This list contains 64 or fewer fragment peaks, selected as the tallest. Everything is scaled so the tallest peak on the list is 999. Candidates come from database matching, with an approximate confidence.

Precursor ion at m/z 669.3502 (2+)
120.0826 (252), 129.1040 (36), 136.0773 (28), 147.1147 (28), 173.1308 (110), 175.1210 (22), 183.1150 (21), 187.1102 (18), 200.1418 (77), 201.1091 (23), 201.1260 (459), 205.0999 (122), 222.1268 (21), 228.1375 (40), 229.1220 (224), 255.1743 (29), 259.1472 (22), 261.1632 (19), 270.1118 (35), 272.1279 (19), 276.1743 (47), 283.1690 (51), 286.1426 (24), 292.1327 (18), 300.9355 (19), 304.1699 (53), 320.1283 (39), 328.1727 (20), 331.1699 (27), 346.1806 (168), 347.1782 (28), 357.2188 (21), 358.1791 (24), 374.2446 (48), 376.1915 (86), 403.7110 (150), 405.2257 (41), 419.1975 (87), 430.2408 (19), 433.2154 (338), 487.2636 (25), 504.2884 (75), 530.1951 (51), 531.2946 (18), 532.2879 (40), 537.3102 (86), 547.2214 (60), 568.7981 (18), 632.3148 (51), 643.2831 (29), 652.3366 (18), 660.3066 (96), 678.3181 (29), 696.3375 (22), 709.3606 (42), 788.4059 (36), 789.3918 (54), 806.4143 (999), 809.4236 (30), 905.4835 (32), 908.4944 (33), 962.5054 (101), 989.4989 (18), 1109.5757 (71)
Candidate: DIFGVPGDYNLK
Estimated probability: 0.99
Alternatives: none in contention
Bond coverage: 9 of 11 | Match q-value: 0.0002 | Protein match: Alpha-keto-acid decarboxylase (RAK27_02495, A0AAW9JPW6) | Location: 19-30
Assignments:
mz,ion
806.4143,y7+
201.1260,a2+
433.2154,b4+
120.0826,Imm-F
229.1220,b2+
346.1806,y6-H2O++
403.7110,y7++
205.0999,internal-FG
962.5054,y9+
660.3066,internal-PGDYNL
376.1915,b3+
537.3102,y4+
200.1418,internal-NL-CO
504.2884,a5+
1109.5757,y10+
547.2214,internal-PGDYN
789.3918,y7-NH3+
304.1699,internal-FGV
374.2446,y3+
709.3606,y6+
228.1375,internal-NL
532.2879,b5+
788.4059,y7-H2O+
129.1040,y1-H2O+
270.1118,internal-PGD
905.4835,y8+
136.0773,Imm-Y
147.1147,y1+
358.1791,b3-H2O+
357.2188,y3-NH3+
261.1632,internal-IF
652.3366,y5+

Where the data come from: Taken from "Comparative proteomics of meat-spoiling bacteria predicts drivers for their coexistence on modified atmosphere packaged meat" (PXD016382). Conditions of this sample: material: bacterial cells; medium: meat simulation medium; time: exponential growth phase. Digestion enzyme: trypsin. Which instrument and fragmentation? Q Exactive HF-X and HCD.